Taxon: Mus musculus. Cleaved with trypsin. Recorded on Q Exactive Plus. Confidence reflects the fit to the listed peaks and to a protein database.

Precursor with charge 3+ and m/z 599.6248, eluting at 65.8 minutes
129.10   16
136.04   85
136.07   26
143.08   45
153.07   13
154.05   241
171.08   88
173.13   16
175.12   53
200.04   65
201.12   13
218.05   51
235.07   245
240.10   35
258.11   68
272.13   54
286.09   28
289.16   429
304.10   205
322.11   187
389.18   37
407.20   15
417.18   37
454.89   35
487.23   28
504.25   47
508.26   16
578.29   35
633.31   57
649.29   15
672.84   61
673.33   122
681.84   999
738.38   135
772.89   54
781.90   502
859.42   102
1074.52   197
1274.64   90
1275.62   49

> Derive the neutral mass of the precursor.
1795.853 Da, obtained as 3 × (m/z − 1.00728).

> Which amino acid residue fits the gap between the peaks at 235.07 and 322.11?
They sit 87.04 apart, and that matches serine (S) (residue mass 87.03).

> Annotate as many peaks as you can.
175.12: y1
289.16: y2
649.29: y6
859.42: y8
508.26: y9++
633.31: y11++
681.84: y12++
738.38: y13++
781.90: y14++
235.07: b2
322.11: b3
272.13: y2-NH3
672.84: y12-H2O++
673.33: y12-NH3++
772.89: y14-H2O++
171.08: b2-CH4SO
258.11: b3-CH4SO
304.10: b3-H2O
417.18: b4-H2O
578.29: precursor-CH4SO+++
173.13: int SL-CO
201.12: int SL
504.25: int PSYR
136.07: immonium Y

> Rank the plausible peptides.
1) SM(+15.99)SLPSYRPLTSGDNR | 0.99